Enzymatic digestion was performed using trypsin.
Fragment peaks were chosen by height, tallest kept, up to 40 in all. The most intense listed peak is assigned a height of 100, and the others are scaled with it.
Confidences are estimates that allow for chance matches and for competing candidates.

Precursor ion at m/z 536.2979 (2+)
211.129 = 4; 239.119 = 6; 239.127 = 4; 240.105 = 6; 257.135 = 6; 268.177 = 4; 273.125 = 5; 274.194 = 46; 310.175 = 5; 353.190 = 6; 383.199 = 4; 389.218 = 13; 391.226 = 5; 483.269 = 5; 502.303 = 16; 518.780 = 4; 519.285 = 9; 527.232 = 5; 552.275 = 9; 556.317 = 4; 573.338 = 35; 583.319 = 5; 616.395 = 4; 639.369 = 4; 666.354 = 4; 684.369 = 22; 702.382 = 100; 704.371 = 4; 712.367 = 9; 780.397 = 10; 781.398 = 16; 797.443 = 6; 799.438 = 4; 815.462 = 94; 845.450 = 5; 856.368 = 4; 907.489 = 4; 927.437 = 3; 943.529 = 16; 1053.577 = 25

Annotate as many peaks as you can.
  274.194 y2
  389.218 y3
  502.303 y4
  573.338 y5
  702.382 y6
  815.462 y7
  943.529 y8
  556.317 y5-NH3
  684.369 y6-H2O
  239.119 b2-H2O
  353.190 b3-NH3
  552.275 b5-H2O
  666.354 b6-NH3
  780.397 b7-H2O

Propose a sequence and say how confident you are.
QQIEAIDVR (prob. 99%)

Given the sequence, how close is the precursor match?
Calculated m/z: 536.2933; error: +8.6 ppm.

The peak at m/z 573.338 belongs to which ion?
You are looking at y5 at m/z 573.338, which corresponds to the last 5 residues (AIDVR), charge 1+.

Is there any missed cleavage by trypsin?
Missed sites: 0.

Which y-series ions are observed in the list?
y2, y3, y4, y5, y6, y7 and y8.